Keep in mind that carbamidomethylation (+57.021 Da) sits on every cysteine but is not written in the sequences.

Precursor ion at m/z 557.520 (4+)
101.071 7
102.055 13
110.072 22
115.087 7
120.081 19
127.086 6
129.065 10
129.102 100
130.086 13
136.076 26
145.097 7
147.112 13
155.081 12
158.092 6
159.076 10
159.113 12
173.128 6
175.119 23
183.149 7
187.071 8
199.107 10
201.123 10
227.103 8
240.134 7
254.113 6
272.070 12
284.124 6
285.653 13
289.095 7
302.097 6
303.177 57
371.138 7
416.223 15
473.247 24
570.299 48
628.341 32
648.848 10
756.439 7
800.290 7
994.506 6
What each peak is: 175.119 = y1 +R | 303.177 = y2 +Q | 628.341 = y5 +PID | 756.439 = y6 +K | 648.848 = y11++ | 289.095 = b2 +QC | 158.092 = y1-NH3 | 272.070 = b2-NH3 | 371.138 = b3-NH3 | 800.290 = b7-H2O | 101.071 = a1 | 284.124 = int. PEG | 302.097 = int. N[+0.9840]AD | 102.055 = E immonium
Candidate: QCVEN[+0.9840]ADLPEGEKKPIDQR
Certainty: 0.85
Alternatives: something unlisted - 0.15
PTMs: deamidation on N5
Elemental formula: C92H151N27O35S
Share of listed intensity explained: 32%
Bond coverage: 6 of 18
From protein: 26S proteasome non-ATPase regulatory subunit 1 (PSMD1, Q99460)
Organism: Homo sapiens
Measured neutral mass: 2226.051 Da
Order taken from the database: Q1-C2, V3-L8, P9-K13, P15-D17

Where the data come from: The specimen is from Homo sapiens. Cells stimulated with interleukin 1-beta, fractionated into cytoplasmic fraction; proteins digested for bottom-up data-dependent LC-MS/MS on a Q Exactive Orbitrap; MaxQuant label-free quantification. Experimental condition: strain: HUVEC (primary human umbilical vein endothelial cells); material: endothelial cells; treatment: interleukin 1-beta; extract: cytoplasmic fraction; method: Q Exactive, data-dependent acquisition, label-free. Proteins were subjected to digestion with trypsin. Fragmentation | HCD.